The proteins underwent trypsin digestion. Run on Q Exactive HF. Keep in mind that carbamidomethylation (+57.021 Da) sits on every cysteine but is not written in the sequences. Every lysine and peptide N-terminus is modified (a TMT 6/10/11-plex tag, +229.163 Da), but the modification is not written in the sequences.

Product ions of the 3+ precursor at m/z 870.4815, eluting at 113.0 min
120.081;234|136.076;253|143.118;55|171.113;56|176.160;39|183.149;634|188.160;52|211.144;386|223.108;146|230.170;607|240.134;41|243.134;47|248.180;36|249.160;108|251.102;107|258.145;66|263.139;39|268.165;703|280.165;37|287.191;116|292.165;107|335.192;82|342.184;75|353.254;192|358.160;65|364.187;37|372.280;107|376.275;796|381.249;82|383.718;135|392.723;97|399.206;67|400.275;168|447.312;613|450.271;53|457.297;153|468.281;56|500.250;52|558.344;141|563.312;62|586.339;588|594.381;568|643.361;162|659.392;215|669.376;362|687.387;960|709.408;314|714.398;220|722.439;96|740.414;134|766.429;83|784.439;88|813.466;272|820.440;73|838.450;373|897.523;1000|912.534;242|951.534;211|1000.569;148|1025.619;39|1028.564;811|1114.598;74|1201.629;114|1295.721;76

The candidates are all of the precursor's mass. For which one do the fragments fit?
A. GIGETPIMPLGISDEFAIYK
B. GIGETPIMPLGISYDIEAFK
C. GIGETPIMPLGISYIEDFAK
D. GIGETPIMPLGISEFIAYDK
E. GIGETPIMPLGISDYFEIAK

Option: C; peptide: GIGETPIMPLGISYIEDFAK. Matched ions (b and y): 12 for A, 14 for B, 17 for C, 12 for D and 13 for E.

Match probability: 99%
Ion assignments: 120.08: imm F, 136.08: imm Y, 143.12: internal-IG-CO, 171.11: internal-IG, 183.15: internal-PI-CO, 211.14: internal-PI, 223.11: internal-SY-CO, 230.17: whole tag, 240.13: internal-GIS-H2O, 243.13: internal-IE, 251.10: internal-SY, 258.15: internal-GIS, 268.17: internal-PLG, 287.19: b1, 342.18: internal-PIM, 358.16: internal-IED, 364.19: internal-ISY, 372.28: a2, 376.28: y1, 381.25: internal-PLGI, 399.21: internal-MPLG, 400.28: b2, 447.31: y2, 457.30: b3, 468.28: internal-PLGIS, 558.34: a4, 586.34: b4, 594.38: y3, 659.39: a5, 669.38: b5-H2O, 687.39: b5, 709.41: y4, 766.43: b6-H2O, 784.44: b6, 820.44: y5-H2O, 838.45: y5, 897.52: b7, 951.53: y6, 1000.57: a8, 1028.56: b8, 1114.60: y7, 1201.63: y8, 1295.72: b11